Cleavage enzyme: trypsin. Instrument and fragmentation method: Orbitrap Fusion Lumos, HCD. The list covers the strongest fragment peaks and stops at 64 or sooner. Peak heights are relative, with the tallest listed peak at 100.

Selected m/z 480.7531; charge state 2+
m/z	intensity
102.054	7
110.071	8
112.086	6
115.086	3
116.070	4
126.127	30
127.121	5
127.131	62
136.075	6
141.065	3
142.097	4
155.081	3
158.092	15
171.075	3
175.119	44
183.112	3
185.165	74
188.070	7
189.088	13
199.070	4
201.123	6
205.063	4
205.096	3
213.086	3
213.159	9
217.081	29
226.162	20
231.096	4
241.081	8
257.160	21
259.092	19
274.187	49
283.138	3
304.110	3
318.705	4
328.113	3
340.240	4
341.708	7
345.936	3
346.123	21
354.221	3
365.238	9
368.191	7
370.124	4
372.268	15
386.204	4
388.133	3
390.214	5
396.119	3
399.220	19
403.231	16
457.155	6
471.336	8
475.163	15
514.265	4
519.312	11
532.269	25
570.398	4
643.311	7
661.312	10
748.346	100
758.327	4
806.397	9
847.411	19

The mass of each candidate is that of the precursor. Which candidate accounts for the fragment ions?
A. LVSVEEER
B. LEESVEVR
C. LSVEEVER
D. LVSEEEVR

Answer: D, LVSEEEVR.

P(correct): 99%
Peak assignments: {"102.054": "imm(E)", "112.086": "imm(R-NH3)", "158.092": "y1-NH3+", "175.119": "y1+", "185.165": "a2+", "189.088": "int. SE-CO", "199.070": "int. SE-H2O", "213.159": "b2+", "217.081": "int. SE", "231.096": "int. EE-CO", "241.081": "int. EE-H2O", "257.160": "y2-NH3+", "259.092": "int. EE", "274.187": "y2+", "328.113": "int. SEE-H2O", "346.123": "int. SEE", "370.124": "int. EEE-H2O", "386.204": "y3-NH3+", "388.133": "int. EEE", "403.231": "y3+", "475.163": "int. SEEE", "514.265": "y4-H2O+", "532.269": "y4+", "661.312": "y5+", "748.346": "y6+", "847.411": "y7+"}